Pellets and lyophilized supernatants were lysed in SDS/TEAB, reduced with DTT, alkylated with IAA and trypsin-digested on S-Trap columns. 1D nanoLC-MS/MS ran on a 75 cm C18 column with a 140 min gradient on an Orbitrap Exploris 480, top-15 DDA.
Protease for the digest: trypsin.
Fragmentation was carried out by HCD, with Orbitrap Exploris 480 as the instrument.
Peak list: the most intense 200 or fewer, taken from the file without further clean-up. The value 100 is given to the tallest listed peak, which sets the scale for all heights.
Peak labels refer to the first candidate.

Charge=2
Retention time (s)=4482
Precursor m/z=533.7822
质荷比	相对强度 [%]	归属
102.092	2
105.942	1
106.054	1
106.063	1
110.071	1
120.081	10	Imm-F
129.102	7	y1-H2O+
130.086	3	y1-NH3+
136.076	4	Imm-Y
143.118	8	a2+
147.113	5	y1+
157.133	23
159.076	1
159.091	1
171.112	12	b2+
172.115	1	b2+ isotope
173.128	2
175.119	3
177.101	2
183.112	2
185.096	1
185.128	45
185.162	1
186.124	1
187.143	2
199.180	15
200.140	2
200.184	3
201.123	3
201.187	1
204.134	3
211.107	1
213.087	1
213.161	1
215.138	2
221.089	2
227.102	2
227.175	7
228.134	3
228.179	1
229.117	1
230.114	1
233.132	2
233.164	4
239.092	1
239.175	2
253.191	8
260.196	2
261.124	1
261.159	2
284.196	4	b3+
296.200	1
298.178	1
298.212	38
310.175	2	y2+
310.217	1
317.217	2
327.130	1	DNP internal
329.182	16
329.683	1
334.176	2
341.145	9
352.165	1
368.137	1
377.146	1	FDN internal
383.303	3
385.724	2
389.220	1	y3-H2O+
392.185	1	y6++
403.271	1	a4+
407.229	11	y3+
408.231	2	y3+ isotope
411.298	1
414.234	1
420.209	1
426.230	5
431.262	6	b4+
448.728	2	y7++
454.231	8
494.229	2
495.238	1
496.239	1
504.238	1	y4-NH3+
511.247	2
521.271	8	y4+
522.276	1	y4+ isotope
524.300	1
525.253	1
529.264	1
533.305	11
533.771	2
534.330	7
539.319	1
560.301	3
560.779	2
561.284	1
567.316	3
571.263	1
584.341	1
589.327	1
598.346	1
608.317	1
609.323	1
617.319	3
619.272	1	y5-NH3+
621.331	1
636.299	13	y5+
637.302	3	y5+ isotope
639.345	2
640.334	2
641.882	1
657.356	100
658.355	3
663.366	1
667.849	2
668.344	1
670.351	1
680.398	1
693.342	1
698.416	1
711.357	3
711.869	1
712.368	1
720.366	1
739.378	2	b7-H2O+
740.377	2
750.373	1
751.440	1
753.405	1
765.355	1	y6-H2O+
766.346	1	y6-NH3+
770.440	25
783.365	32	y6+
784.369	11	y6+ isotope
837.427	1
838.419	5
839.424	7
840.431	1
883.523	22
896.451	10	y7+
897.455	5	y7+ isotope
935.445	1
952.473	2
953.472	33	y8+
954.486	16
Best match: LGLFDNPYK [0.99]
Modifications: none
Cleavages seen: 8 of 8
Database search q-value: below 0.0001
Neutral mass: 1065.550 Da
Further peaks fit a co-eluting peptide: LALLPENIGK (2+, m/z 534.33): 185.128 = b2+, 204.134 = y2+, 298.212 = b3+, 317.217 = y3+, 411.298 = b4+, 560.301 = y5+, 657.356 = y6+, 770.440 = y7+, 883.523 = y8+